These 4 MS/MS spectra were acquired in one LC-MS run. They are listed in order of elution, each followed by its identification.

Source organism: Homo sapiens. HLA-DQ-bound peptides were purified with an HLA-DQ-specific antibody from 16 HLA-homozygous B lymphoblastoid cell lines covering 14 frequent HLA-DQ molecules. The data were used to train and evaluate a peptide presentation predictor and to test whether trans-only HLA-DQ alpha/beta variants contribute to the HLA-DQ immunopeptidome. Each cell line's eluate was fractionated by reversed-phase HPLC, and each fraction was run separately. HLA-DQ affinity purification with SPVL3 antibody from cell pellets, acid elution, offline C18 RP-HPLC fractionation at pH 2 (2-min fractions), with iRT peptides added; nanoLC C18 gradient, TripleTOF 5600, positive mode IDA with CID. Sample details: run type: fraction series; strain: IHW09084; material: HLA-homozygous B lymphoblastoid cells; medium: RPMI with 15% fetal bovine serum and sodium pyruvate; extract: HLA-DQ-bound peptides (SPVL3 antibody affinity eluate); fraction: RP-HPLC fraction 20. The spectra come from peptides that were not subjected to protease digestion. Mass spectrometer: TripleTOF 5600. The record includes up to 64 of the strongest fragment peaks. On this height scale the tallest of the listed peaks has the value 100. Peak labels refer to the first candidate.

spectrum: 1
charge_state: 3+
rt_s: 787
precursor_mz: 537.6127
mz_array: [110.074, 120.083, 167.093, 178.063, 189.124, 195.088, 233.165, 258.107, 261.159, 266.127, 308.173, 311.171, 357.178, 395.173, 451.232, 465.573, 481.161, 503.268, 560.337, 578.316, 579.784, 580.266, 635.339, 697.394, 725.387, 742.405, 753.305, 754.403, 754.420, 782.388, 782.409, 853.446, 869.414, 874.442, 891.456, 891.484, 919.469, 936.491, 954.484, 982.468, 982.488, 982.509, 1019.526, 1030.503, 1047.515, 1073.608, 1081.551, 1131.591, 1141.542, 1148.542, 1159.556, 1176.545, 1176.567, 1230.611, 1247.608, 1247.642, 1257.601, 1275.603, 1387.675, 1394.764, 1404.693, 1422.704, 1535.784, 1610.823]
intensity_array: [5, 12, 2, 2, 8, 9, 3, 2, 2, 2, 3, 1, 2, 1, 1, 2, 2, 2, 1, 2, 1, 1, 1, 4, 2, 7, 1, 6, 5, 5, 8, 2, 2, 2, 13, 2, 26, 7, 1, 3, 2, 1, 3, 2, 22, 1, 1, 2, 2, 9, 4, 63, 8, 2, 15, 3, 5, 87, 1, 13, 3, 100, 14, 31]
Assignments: b12 = 1422.704, parent = 1610.823, b8 = 919.469, b9 = 1047.515, b13 = 1535.784, immonium F = 120.083, b2 = 195.088, b7 = 782.409, b10 = 1176.567, y2 = 189.124, immonium H = 110.074, a9 = 1019.526, b3 = 308.173, internal FL-CO = 233.165, b12-H2O = 1404.693, a2 = 167.093, internal FL = 261.159, b9-NH3 = 1030.503, internal QE = 258.107, internal QEV = 357.178, b5 = 578.316, internal HQ = 266.127, b6 = 635.339, b8-H2O 2+ = 451.232, b10-H2O 2+ = 579.784
Peptide matches:
1. GHLNRGFHQEVFLG: 99%
Mass error: +3.0 ppm
Neutral mass: 1609.816 Da

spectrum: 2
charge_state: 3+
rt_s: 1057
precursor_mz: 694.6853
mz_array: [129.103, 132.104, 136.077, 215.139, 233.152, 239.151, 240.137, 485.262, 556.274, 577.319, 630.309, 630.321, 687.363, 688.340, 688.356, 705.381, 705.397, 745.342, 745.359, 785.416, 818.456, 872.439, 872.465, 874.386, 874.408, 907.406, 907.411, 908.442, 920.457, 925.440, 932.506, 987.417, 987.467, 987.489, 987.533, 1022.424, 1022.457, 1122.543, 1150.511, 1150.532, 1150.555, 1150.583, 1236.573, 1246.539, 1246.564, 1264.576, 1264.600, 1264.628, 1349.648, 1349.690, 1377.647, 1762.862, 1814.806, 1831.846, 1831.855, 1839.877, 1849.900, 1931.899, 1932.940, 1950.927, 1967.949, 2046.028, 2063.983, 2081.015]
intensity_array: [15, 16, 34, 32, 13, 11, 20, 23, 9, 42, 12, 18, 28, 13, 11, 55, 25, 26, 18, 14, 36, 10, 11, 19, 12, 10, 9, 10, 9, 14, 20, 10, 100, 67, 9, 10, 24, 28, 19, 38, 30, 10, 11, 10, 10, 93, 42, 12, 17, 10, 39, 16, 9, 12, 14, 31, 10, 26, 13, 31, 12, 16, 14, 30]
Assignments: b9 = 987.467, b11 = 1264.576, y6 = 705.381, y5 = 577.319, b12 = 1377.647, b10 = 1150.532, y7 = 818.456, immonium Y = 136.077, a2 = 215.139, b17 = 1950.927, y16 = 1839.877, a10 = 1122.543, y6-H2O = 687.363, y8 = 932.506, y1 = 132.104, b15 = 1762.862, b7 = 785.416, b16 2+ = 925.440, b16-H2O = 1831.855, y2 = 233.152, b17-H2O = 1932.940, y6-NH3 = 688.356, b16 = 1849.900, b11-H2O = 1246.564, b8 = 872.439, y16 2+ = 920.457
Peptide matches:
1. LEDGRTLSDYNIQKESTL: 99%
Mass error: +3.1 ppm
Neutral mass: 2081.034 Da

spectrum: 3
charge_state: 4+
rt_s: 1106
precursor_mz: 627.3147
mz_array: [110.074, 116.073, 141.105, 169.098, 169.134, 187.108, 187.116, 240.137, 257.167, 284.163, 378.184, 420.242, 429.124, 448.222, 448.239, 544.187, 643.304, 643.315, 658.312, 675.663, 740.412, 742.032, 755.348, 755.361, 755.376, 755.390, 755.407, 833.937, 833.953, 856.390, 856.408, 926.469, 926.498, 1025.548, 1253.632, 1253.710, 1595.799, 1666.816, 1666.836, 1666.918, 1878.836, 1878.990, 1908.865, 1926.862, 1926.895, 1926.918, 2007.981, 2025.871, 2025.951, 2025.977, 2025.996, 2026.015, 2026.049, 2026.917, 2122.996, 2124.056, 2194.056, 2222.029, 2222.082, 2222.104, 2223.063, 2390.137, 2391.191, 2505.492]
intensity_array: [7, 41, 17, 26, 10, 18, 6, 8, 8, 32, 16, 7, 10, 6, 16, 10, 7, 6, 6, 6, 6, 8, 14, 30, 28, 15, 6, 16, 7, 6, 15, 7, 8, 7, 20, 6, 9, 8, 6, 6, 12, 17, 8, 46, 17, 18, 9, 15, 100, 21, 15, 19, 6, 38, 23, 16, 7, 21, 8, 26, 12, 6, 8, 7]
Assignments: y1 = 116.073, y3 = 284.163, b2 = 169.098, parent 2+ = 1253.632, y2 = 187.108, a2 = 141.105, b20 = 2124.056, b21 = 2223.063, b3 = 240.137, b23 = 2391.191, immonium H = 110.074, b18 3+ = 643.304, b5 = 448.222
Peptide matches:
1. APAAHPEGQLKFHPDTDDVPVPAP: 90%
Mass error: +0.3 ppm
Neutral mass: 2505.230 Da

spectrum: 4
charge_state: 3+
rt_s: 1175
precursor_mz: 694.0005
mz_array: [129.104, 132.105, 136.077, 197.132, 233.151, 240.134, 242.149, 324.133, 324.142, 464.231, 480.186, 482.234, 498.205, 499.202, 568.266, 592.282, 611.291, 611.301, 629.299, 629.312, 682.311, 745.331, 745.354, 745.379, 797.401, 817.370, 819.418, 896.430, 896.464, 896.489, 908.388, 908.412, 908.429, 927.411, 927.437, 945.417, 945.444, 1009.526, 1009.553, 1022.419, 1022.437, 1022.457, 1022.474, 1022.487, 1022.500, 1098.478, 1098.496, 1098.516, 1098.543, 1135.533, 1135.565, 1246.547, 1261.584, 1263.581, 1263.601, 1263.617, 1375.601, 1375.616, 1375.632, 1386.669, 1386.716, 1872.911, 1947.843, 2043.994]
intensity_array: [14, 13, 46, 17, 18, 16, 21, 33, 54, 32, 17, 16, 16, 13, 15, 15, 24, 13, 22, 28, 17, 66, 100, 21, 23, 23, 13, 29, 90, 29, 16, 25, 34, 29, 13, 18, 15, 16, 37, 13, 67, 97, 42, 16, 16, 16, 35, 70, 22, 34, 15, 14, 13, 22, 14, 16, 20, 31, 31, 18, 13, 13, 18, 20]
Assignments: b8 = 896.464, b10 = 1098.516, immonium Y = 136.077, y4 = 464.231, b12 = 1375.616, y14-H2O 2+ = 797.401, a2 = 197.132, b6 = 682.311, y5 = 592.282, b11 = 1261.584, y7 = 819.418
Peptide matches:
1. [Gln->pyro-Glu]-QLEDGRTLSDYNIQKEST: 90%
Mass error: +1.9 ppm
Neutral mass: 2078.980 Da